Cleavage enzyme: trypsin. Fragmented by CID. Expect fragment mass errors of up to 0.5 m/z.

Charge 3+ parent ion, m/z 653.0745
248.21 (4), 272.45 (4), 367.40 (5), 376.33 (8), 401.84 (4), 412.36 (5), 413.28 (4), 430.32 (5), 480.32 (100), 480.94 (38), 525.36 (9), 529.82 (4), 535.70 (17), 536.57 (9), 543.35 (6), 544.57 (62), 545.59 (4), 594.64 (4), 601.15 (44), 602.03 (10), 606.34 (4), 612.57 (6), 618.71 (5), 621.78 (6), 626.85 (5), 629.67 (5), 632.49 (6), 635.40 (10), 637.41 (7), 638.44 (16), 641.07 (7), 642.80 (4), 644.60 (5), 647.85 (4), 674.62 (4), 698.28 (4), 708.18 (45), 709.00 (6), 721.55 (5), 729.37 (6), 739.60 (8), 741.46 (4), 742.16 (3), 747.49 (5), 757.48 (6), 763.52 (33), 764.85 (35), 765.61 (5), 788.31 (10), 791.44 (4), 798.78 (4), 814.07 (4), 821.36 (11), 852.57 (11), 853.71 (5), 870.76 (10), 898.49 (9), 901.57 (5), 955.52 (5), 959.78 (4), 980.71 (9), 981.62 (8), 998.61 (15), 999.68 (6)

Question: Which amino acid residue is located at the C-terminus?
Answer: That is lysine (K).

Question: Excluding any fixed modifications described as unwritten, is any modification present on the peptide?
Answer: Yes. To be listed: a TMT 6/10/11-plex tag on K13 and a TMT 6/10/11-plex tag on K14.

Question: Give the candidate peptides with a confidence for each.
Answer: TGTGLLLTLQPEK[TMT6plex]K[TMT6plex]
Confidence in the match: 99%
Could also be: none close

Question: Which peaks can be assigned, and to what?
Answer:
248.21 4 ?
272.45 4 ?
367.40 5 ?
376.33 8 y1
401.84 4 ?
412.36 5 ?
413.28 4 ?
430.32 5 b5
480.32 100 y4++
480.94 38 ?
525.36 9 b6-H2O
529.82 4 ?
535.70 17 ?
536.57 9 ?
543.35 6 b6
544.57 62 y5++
545.59 4 ?
594.64 4 ?
601.15 44 y6++
602.03 10 ?
606.34 4 ?
612.57 6 ?
618.71 5 ?
621.78 6 ?
626.85 5 ?
629.67 5 ?
632.49 6 ?
635.40 10 ?
637.41 7 ?
638.44 16 b7-H2O
641.07 7 ?
642.80 4 ?
644.60 5 ?
647.85 4 ?
674.62 4 ?
698.28 4 ?
708.18 45 y8++
709.00 6 ?
721.55 5 ?
729.37 6 ?
739.60 8 b8-H2O
741.46 4 ?
742.16 3 ?
747.49 5 ?
757.48 6 b8
763.52 33 ?
764.85 35 y9++
765.61 5 ?
788.31 10 ?
791.44 4 ?
798.78 4 ?
814.07 4 ?
821.36 11 y10++
852.57 11 b9-H2O
853.71 5 b9-H2O isotope
870.76 10 b9
898.49 9 ?
901.57 5 ?
955.52 5 ?
959.78 4 y4
980.71 9 b10-H2O
981.62 8 ?
998.61 15 b10
999.68 6 b10 isotope

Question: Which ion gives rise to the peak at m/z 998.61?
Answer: m/z 998.61 is identified as b10, representing the first 10 residues (TGTGLLLTLQ), charge 1+.